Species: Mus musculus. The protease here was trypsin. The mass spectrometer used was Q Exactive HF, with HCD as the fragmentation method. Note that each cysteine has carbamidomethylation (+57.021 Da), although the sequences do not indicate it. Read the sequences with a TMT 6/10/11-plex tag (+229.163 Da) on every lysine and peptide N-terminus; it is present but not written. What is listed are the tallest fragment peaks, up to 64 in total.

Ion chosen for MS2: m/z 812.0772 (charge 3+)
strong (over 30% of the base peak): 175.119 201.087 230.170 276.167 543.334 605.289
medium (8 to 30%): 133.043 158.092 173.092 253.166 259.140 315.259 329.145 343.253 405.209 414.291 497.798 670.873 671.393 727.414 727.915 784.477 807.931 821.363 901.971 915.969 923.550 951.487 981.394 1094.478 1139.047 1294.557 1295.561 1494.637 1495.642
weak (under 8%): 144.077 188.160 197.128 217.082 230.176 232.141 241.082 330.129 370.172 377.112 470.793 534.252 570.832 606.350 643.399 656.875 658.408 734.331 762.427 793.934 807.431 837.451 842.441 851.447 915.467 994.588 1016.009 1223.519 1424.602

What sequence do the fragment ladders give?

Charge 3+ and m/z 812.0772 put the neutral mass of the precursor at 2433.210 Da.

y ions, from the C-terminus, starting at water plus a proton (19.018):
y1 175.119: +156.101 = R
y2 276.167: +101.048 = T
y3 405.209: +129.042 = E
y4 534.252: +129.043 = E
y5 605.289: +71.037 = A
y6 734.331: +129.042 = E
y7 821.363: +87.032 = S
y8 981.394: +160.031 = C(+57.02)
y9 1094.478: +113.084 = L/I
y10 1223.519: +129.041 = E
y11 1294.557: +71.038 = A
y13 1494.637: +200.080 = a gap that may be A + E (this step gives no order)
End of the y ladder to MH+: 939.58 = a stretch that the mass alone does not identify

b ions, from the N-terminus, starting at a proton (1.007):
b1 343.253: +342.246 = L/I with the terminal +229.16
b2 414.291: +71.038 = A
b3 543.334: +129.043 = E
b4 671.393: +128.059 = Q
b5 784.477: +113.084 = L/I

From b 784.477, y 1494.637 and the neutral mass: 156.11 = R

Together the steps give LAEQLR<200.080>AELCSEAEETR, with each open stretch written as its mass. L = Leu or Ile.

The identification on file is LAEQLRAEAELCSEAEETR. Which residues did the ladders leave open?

AE weighs 200.080, for the gap of 200.080.
Whole peptide: calculated 2433.201 Da, measured 2433.210.

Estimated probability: 99%
Peak annotations: 175.12 (y1), 276.17 (y2), 405.21 (y3), 534.25 (y4), 605.29 (y5), 734.33 (y6), 821.36 (y7), 981.39 (y8), 1094.48 (y9), 1223.52 (y10), 1294.56 (y11), 1494.64 (y13), 343.25 (b1), 414.29 (b2), 543.33 (b3), 671.39 (b4), 784.48 (b5), 470.79 (b6²⁺), 570.83 (b8²⁺), 606.35 (b9²⁺), 670.87 (b10²⁺), 727.41 (b11²⁺), 807.43 (b12²⁺), 915.47 (b14²⁺), 158.09 (y1-NH3), 259.14 (y2-NH3), 923.55 (b6-NH3), 994.59 (b7-NH3), 497.80 (b7-NH3²⁺), 315.26 (a1), 643.40 (a4), 173.09 (internal-AE-CO), 201.09 (internal-AE), 217.08 (internal-SE), 329.15 (internal-AEQ), 330.13 (internal-EAE), 377.11 (internal-CSE), 133.04 (imm. C(cam)), 230.17 (whole tag), 727.92 (b11²⁺ M+1), 807.93 (b12²⁺ M+1), 1295.56 (y11 M+1), 1495.64 (y13 M+1)